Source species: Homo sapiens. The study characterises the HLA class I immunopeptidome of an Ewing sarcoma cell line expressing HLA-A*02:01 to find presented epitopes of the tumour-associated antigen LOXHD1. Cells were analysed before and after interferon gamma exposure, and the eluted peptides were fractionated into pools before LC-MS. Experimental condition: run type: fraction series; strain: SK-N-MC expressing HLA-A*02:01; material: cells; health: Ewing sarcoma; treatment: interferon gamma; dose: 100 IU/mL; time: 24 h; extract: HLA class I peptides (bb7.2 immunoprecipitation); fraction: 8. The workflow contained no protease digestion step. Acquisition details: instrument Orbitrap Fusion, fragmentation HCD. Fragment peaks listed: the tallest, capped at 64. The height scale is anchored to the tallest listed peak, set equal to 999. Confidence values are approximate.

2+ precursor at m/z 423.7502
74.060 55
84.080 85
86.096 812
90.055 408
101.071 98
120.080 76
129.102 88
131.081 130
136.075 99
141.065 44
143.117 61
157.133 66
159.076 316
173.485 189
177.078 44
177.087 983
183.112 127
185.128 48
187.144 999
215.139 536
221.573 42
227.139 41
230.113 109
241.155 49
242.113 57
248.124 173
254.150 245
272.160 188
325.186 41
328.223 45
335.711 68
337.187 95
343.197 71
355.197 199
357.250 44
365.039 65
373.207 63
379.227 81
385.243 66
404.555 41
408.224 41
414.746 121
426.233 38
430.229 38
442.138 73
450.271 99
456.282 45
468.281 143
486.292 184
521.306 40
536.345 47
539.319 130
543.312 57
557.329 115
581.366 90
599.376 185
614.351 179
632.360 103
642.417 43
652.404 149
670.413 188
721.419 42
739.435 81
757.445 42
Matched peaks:
mz,ion
74.06,a1
86.10,imm(L/I)
90.06,y1
131.08,a2
141.07,b2-H2O
157.13,LA-CO internal
159.08,b2
177.09,y2
185.13,LA internal
187.14,LT-CO internal
215.14,LT internal
230.11,y3-H2O
248.12,y3
254.15,b3-H2O
272.16,b3
328.22,LTL internal
343.20,y4-H2O
355.20,b4-H2O
373.21,b4
385.24,GLTL internal
414.75,p-H2O^2
456.28,y5-H2O
468.28,b5-H2O
486.29,b5
557.33,y6-H2O
581.37,b6-H2O
599.38,b6
642.42,a7
652.40,b7-H2O
670.41,b7
739.44,b8-H2O
757.45,b8
Putative IDs:
- TGLTLLASA - fairly high
Molecular formula: C37H67N9O13 | Theoretical neutral mass: 845.4858 Da | Precursor error: +0.0 ppm | Intensity explained: 74% | Precursor neutral mass: 845.486 Da | Order not fixed by the main ion series: T1-G2